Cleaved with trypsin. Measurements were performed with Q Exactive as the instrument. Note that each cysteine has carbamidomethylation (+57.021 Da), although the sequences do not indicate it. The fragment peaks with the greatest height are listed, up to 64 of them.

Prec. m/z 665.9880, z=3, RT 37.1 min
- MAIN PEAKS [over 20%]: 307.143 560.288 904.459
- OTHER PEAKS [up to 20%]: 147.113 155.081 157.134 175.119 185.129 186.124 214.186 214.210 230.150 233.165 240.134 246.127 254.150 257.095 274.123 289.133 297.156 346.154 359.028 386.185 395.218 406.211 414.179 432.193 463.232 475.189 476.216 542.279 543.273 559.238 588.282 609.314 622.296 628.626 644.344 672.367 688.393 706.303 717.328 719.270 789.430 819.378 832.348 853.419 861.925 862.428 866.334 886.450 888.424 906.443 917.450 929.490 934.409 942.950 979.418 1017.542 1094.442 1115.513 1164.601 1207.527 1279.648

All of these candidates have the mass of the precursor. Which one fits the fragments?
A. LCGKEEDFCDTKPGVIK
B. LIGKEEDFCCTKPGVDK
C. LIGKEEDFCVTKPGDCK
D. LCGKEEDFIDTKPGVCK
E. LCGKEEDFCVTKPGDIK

Final answer: D, LCGKEEDFIDTKPGVCK.

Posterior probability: 99%
Ions assigned:
147.113: y1
307.143: y2
406.211: y3
463.232: y4
560.288: y5
688.393: y6
789.430: y7
395.218: y7²⁺
904.459: y8
1017.542: y9
1164.601: y10
1279.648: y11
861.925: y15²⁺
274.123: b2
588.282: b5
717.328: b6
832.348: b7
979.418: b8
1207.527: b10
289.133: y2-H2O
886.450: y8-H2O
853.419: y15-NH3²⁺
246.127: a2
155.081: internal PG
186.124: internal GK
230.150: internal TK
254.150: internal PGV
346.154: internal CGK
414.179: internal PGVC